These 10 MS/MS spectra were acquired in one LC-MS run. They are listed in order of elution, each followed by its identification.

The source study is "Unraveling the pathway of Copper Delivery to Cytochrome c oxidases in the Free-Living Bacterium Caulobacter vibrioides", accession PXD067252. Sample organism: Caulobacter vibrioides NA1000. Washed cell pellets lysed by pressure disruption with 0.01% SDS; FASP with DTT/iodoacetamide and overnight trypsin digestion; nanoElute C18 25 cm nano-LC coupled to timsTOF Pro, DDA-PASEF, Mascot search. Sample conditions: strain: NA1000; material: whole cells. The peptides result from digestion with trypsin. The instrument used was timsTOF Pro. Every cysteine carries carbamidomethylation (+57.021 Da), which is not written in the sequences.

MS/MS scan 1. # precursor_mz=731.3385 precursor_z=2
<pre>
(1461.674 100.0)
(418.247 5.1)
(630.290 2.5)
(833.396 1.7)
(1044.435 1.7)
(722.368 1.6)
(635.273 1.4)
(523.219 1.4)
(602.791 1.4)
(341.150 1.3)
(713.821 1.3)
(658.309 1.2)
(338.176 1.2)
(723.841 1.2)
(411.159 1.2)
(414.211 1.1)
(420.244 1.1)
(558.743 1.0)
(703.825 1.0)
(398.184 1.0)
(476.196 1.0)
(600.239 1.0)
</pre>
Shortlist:
1) AGERSEPMADATAR	90%
Error: -3.7 ppm
Fragment ions: 418.25 (y4), 602.79 (y11^2), 414.21 (b4), 630.29 (b6), 1044.44 (b10), 658.31 (y12-H2O^2), 635.27 (b13-H2O^2), 1461.67 (precursor)

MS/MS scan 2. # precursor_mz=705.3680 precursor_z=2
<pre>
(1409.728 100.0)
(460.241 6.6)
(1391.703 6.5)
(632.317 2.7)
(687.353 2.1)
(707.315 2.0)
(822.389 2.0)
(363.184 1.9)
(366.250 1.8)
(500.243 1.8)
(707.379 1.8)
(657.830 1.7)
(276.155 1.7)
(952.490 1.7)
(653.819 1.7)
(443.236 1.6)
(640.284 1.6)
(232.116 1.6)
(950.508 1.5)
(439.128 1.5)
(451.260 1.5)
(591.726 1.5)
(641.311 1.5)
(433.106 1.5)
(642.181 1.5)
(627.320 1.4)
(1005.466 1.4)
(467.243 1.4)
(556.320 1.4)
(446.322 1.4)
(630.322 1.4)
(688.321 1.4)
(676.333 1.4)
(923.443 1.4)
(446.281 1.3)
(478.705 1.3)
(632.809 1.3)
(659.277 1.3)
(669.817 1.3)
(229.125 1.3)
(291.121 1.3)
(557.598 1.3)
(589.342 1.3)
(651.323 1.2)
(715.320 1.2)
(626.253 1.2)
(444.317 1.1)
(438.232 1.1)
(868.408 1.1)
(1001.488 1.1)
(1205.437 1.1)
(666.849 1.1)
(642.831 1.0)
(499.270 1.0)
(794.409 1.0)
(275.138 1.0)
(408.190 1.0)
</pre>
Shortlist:
1) RHVHYEKPSEK	90%
Error: +0.2 ppm
Fragment ions: 276.16 (y2), 363.18 (y3), 460.24 (y4), 627.32 (y10^2), 822.39 (b6), 950.51 (b7), 632.32 (b10^2), 500.24 (y8-H2O^2), 676.33 (b5-NH3), 467.24 (b7-NH3^2), 794.41 (a6), 1409.73 (precursor)

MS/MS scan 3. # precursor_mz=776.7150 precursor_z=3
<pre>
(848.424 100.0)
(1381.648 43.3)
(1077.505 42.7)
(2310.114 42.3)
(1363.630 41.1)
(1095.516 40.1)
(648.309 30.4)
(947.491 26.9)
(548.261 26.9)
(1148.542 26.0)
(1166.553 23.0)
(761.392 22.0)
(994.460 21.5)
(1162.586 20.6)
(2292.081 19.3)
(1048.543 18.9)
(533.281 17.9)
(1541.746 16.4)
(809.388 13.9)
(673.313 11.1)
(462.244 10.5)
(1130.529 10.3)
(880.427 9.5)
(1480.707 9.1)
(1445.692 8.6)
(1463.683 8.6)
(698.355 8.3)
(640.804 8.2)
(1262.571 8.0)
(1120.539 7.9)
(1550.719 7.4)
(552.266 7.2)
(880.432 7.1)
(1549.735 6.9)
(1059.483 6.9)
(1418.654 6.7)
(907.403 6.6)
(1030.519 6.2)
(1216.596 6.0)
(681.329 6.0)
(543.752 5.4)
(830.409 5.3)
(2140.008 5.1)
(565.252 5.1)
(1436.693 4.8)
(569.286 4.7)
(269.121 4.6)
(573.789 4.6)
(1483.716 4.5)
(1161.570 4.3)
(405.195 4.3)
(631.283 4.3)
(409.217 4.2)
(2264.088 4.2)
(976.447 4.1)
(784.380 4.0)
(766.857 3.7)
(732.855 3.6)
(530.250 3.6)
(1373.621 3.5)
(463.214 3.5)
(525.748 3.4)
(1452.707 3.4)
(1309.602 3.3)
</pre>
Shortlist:
1) AVHTGSQQANTANTVSLDAWTR	99%
Error: -1.0 ppm
Fragment ions: 462.24 (y3), 533.28 (y4), 648.31 (y5), 761.39 (y6), 848.42 (y7), 947.49 (y8), 1048.54 (y9), 1162.59 (y10), 409.22 (b4), 681.33 (b7), 809.39 (b8), 405.20 (b8^2), 880.43 (b9), 994.46 (b10), 1095.52 (b11), 548.26 (b11^2), 1166.55 (b12), 640.80 (b13^2), 1381.65 (b14), 1480.71 (b15), 784.38 (b16^2), 1077.51 (b21^2), 631.28 (y5-NH3), 830.41 (y7-H2O), 1030.52 (y9-H2O), 1216.60 (y11-NH3), 2140.01 (y20-H2O), 1120.54 (y21-NH3^2), 976.45 (b10-H2O), 1148.54 (b12-H2O), 1262.57 (b13-H2O), 1363.63 (b14-H2O), 1463.68 (b15-NH3), 1549.74 (b16-H2O), 1550.72 (b16-NH3), 1452.71 (a15)

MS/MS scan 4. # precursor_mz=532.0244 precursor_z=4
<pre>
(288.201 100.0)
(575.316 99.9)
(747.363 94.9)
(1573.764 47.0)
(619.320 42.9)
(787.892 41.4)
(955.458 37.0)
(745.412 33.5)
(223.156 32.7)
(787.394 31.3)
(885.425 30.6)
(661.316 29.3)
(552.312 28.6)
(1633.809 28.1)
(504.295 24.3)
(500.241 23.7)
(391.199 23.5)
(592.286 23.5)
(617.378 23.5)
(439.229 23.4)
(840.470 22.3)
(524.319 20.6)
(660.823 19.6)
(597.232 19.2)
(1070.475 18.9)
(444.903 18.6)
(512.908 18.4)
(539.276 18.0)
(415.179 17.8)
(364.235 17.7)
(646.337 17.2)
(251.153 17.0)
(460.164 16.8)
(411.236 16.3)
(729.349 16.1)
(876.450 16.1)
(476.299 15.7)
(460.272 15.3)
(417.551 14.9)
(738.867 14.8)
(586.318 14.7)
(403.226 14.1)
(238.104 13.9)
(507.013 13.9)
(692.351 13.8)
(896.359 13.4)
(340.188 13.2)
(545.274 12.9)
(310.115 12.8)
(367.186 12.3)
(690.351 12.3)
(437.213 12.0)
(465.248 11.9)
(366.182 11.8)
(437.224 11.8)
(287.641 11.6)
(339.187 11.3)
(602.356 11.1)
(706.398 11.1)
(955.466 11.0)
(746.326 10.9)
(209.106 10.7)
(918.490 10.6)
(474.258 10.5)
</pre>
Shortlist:
1) TSIHLPGVHIDAHGDTADIR	99%
Error: -1.3 ppm
Fragment ions: 288.20 (y2), 403.23 (y3), 474.26 (y4), 575.32 (y5), 690.35 (y6), 747.36 (y7), 955.46 (y9), 1070.48 (y10), 592.29 (y11^2), 660.82 (y12^2), 738.87 (y14^2), 1573.76 (y15), 787.39 (y15^2), 646.34 (y18^3), 439.23 (b4), 552.31 (b5), 706.40 (b7), 729.35 (y7-H2O), 1633.81 (b16-H2O), 411.24 (a4), 524.32 (a5), 310.12 (int. HGD), 364.24 (int. IHL), 437.21 (int. HIDA), 465.25 (int. VHID), 504.30 (int. PGVHI), 619.32 (int. PGVHID), 787.89 (y15^2 M+1)

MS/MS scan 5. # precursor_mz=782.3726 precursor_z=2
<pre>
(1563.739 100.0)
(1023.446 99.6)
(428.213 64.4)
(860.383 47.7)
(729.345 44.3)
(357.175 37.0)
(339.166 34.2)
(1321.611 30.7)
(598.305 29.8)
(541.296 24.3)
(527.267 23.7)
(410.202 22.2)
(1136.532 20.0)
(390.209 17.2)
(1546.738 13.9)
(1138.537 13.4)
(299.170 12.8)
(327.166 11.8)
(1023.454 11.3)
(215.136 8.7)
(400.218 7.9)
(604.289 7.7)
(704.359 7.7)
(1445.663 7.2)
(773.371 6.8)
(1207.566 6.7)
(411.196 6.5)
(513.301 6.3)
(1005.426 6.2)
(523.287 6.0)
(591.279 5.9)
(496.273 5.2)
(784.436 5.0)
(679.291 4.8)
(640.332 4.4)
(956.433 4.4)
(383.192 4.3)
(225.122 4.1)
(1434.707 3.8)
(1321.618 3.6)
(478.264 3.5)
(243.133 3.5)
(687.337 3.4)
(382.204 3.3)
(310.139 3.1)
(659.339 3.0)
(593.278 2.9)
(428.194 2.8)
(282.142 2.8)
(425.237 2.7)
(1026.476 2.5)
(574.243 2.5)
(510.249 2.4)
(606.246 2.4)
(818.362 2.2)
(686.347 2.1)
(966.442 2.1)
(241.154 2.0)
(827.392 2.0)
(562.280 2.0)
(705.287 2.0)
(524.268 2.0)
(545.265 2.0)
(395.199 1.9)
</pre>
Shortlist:
1) EINAIYMMAHSGAR	99%
Error: -1.7 ppm
Fragment ions: 390.21 (y4), 527.27 (y5), 598.31 (y6), 729.35 (y7), 860.38 (y8), 1023.45 (y9), 1136.53 (y10), 1207.57 (y11), 604.29 (y11^2), 1321.61 (y12), 1434.71 (y13), 243.13 (b2), 357.18 (b3), 428.21 (b4), 541.30 (b5), 704.36 (b6), 966.44 (b8), 225.12 (b2-H2O), 339.17 (b3-H2O), 410.20 (b4-H2O), 523.29 (b5-H2O), 524.27 (b5-NH3), 686.35 (b6-H2O), 687.34 (b6-NH3), 215.14 (a2), 400.22 (a4), 513.30 (a5), 773.37 (precursor-H2O^2), 1563.74 (precursor), 299.17 (int. INA)

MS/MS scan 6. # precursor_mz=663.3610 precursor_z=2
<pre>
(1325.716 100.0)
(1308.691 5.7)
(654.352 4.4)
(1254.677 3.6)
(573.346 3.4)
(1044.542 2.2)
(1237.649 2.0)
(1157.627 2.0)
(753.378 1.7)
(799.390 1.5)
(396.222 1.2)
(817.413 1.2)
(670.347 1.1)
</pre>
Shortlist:
1) APIIAMSADALPR	90%
Error: -7.4 ppm
Fragment ions: 1044.54 (y10), 1157.63 (y11), 1254.68 (y12), 1237.65 (y12-NH3), 654.35 (precursor-H2O^2), 1325.72 (precursor)

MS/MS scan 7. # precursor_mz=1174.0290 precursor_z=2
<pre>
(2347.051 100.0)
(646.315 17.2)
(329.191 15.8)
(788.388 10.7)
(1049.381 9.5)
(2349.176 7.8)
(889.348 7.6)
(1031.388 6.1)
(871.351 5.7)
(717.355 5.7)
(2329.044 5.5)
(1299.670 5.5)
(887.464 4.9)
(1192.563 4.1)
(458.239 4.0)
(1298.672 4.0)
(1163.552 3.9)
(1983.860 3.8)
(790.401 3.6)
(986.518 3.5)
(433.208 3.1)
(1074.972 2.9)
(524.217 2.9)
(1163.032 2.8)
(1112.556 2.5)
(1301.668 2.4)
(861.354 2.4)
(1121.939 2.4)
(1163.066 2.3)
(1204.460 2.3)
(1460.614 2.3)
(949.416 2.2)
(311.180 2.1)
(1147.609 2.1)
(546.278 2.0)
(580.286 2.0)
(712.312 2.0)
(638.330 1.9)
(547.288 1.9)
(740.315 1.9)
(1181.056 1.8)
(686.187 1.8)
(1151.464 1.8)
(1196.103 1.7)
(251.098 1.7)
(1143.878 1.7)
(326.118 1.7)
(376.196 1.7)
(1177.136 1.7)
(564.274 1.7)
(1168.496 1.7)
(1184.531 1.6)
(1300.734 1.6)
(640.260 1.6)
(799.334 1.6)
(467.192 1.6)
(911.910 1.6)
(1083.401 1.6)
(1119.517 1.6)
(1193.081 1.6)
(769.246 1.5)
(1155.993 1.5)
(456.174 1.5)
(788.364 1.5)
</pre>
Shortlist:
1) TVYSFCMCPGGTVVAATSEPGR	90%
Error: -0.4 ppm
Fragment ions: 329.19 (y3), 458.24 (y4), 646.32 (y6), 717.36 (y7), 788.39 (y8), 887.46 (y9), 986.52 (y10), 1298.67 (y14), 1983.86 (y19), 889.35 (b7), 1049.38 (b8), 1460.61 (b13), 311.18 (y3-H2O), 433.21 (b4-H2O), 580.29 (b5-H2O), 740.32 (b6-H2O), 871.35 (b7-H2O), 1031.39 (b8-H2O), 2347.05 (precursor), 1299.67 (y14 M+1)

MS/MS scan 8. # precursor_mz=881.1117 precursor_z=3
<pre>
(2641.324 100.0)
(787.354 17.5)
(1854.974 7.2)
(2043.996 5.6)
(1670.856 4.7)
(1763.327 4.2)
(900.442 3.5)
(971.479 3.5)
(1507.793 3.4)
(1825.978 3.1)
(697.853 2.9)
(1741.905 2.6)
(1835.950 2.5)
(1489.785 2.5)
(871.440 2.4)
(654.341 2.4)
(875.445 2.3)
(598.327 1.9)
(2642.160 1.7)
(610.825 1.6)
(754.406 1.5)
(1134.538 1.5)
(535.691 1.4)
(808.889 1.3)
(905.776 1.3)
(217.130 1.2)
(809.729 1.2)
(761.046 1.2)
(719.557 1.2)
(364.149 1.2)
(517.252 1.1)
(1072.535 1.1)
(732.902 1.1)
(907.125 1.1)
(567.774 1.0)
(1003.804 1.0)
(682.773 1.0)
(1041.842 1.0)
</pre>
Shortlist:
1) LTFHVSDIIGHSSLYALPDAEEAR	90%
Error: -1.9 ppm
Fragment ions: 787.35 (y7), 900.44 (y8), 971.48 (y9), 1134.54 (y10), 567.77 (y10^2), 2044.00 (y19), 598.33 (b5), 610.83 (b11^2), 654.34 (b12^2), 697.85 (b13^2), 1507.79 (b14), 754.41 (b14^2), 1670.86 (b15), 1741.91 (b16), 871.44 (b16^2), 1854.97 (b17), 1489.79 (b14-H2O), 875.45 (precursor-NH3^3), 2641.32 (precursor)

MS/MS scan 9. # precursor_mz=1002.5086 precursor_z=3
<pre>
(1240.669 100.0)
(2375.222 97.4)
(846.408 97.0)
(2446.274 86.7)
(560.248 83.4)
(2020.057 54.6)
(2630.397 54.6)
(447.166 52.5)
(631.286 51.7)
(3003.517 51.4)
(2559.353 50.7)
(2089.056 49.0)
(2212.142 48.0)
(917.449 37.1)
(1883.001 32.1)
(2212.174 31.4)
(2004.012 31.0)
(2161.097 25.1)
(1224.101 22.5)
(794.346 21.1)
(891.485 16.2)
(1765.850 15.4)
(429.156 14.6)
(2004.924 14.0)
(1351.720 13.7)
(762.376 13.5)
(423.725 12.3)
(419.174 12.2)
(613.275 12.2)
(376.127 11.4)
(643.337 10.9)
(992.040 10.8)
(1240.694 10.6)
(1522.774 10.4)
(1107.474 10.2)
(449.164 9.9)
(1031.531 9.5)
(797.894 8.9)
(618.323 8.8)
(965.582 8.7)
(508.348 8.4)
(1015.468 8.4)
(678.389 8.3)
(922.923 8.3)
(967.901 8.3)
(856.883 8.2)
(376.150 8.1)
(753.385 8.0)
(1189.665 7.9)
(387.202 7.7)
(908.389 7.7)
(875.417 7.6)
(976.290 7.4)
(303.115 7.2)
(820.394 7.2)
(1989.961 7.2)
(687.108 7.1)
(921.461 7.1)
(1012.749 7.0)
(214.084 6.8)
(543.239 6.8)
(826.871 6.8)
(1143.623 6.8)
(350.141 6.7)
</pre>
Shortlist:
1) SGCAAIAYETVTDAKGGLPLLAPMSEVAGR	90%
Error: +1.4 ppm
Fragment ions: 618.32 (y6), 846.41 (y8), 917.45 (y9), 1143.62 (y11), 1240.67 (y12), 891.49 (y18^2), 1883.00 (y19), 2212.17 (y22), 2375.22 (y23), 2446.27 (y24), 2559.35 (y25), 2630.40 (y26), 376.13 (b4), 447.17 (b5), 560.25 (b6), 631.29 (b7), 794.35 (b8), 826.87 (b17^2), 1765.85 (b18), 2089.06 (b21), 429.16 (b5-H2O), 613.28 (b7-H2O)

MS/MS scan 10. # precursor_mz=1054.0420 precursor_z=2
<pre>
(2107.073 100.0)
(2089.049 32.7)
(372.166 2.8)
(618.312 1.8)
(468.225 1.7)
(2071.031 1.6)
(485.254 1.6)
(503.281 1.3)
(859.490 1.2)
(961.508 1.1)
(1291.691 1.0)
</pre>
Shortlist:
1) QGWLTTEGFLDKIDENLK	90%
Error: +2.9 ppm
Fragment ions: 503.28 (y4), 618.31 (y5), 859.49 (y7), 1291.69 (y11), 961.51 (y16^2), 372.17 (b3), 485.25 (b4), 468.23 (b4-NH3), 2107.07 (precursor)